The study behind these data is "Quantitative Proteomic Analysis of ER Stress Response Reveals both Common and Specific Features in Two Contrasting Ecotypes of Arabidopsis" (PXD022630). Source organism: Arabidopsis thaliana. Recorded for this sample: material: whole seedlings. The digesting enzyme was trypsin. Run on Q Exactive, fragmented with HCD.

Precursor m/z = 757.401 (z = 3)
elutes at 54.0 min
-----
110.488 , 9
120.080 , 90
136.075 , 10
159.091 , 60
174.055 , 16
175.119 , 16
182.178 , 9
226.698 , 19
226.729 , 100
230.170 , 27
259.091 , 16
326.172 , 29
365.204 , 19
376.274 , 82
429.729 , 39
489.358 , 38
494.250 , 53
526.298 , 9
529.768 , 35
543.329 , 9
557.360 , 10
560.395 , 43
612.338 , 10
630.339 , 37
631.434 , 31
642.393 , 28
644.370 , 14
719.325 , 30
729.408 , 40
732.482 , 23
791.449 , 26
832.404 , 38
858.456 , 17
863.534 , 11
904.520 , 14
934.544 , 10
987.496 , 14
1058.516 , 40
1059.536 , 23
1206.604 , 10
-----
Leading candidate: [TMT6plex]-NATNVEEAFMAMTAAIK[TMT6plex]
Match probability: 99%
Lower-ranked matches: -
Modified residues: a TMT 6/10/11-plex tag on the N-terminus and a TMT 6/10/11-plex tag on K17 | Molecular formula: C93[13C]8H166N22[15N]2O30S2 | Bonds covered: 12 of 16 | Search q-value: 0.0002 | Neutral mass: 2269.181 Da
Peak assignments: F immonium = 120.08; whole tag = 230.17; internal-EE = 259.09; y1 = 376.27; y2 = 489.36; y3 = 560.40; b4-H2O = 612.34; b4 = 630.34; y4 = 631.43; b5 = 729.41; y5 = 732.48; b6 = 858.46; y6 = 863.53; y7 = 934.54; b7 = 987.50; b8 = 1058.52; b8 isotope = 1059.54